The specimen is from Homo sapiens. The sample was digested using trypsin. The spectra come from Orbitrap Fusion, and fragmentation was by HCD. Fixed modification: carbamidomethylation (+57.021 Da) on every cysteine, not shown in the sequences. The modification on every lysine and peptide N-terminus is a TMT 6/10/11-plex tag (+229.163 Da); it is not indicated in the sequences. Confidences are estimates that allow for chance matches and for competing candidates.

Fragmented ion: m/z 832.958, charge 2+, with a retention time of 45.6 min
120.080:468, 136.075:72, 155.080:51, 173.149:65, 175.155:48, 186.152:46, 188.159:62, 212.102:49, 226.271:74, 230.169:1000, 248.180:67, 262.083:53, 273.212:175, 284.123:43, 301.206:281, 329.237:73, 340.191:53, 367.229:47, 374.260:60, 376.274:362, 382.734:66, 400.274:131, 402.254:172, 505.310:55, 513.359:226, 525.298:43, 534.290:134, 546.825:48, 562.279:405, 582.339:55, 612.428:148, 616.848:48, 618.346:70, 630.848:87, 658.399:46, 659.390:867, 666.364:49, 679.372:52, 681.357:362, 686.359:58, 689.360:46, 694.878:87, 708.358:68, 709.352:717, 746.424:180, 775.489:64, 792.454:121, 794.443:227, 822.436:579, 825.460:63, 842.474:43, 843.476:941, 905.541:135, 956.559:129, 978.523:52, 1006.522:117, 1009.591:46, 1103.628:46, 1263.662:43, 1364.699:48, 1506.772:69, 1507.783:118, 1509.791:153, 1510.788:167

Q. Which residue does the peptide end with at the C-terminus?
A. K (lysine).

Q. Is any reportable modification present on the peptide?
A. No, there is none to report.

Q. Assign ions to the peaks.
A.
376.27: y1
659.39: y4
746.42: y5
843.48: y6
956.56: y7
1103.63: y8
1263.66: y9
1364.70: y10
301.21: b1
402.25: b2
562.28: b3
709.35: b4
822.44: b5
1006.52: b7
825.46: y6-18
273.21: a1
374.26: a2
534.29: a3
681.36: a4
794.44: a5
978.52: a7
155.08: internal PG
262.08: internal TC
284.12: internal PGE
120.08: F immonium
230.17: cleaved tag

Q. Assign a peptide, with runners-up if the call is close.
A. {"ATCFLPSPGEK": "99%"}

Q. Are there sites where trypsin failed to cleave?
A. Missed sites: 0.

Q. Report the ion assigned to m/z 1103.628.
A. Ion y8 is the peak at m/z 1103.628: the last 8 residues (FLPSPGEK), charge 1+.